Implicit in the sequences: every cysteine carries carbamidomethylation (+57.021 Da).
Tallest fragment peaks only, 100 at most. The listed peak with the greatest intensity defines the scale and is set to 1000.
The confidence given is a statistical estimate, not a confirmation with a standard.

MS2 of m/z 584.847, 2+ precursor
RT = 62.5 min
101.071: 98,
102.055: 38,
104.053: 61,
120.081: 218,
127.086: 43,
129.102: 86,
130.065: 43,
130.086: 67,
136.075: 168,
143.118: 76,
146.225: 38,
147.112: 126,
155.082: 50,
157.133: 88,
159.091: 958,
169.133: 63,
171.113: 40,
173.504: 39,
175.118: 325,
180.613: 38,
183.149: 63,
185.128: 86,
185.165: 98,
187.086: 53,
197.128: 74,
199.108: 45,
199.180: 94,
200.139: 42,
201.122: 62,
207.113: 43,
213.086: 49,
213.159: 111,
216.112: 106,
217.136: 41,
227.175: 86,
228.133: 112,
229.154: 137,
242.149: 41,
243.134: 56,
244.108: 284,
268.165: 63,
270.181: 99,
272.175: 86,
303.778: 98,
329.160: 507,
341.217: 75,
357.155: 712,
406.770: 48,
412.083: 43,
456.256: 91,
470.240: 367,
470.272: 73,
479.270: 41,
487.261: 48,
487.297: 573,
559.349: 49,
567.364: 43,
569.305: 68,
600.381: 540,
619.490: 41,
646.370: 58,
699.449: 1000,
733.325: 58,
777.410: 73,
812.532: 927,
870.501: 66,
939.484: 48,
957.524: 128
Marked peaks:
y1+	175.118
y4+	487.297
y5+	600.381
y6+	699.449
y7+	812.532
y7++	406.770
b3+	357.155
b4+	470.240
b5+	569.305
y4-NH3+	470.272
a3+	329.160
int IV-CO	185.165
int IV	213.159
int GW-CO	216.112
int GW	244.108
int GWIV	456.256
imm(W)	159.091
Top hit: [Acetyl]-AGWIVIPSKR
Confidence: secure
Modifications: acetylation on the N-terminus
Share of listed intensity explained: 65%
Bond coverage: 5 of 9
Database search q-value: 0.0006
Order not fixed by the main ion series: A1-W3, P7-K9

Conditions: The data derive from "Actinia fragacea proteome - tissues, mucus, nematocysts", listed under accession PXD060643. Organism: Actinia fragacea. Peptides were generated by digestion with trypsin. Source instrument: Q Exactive HF.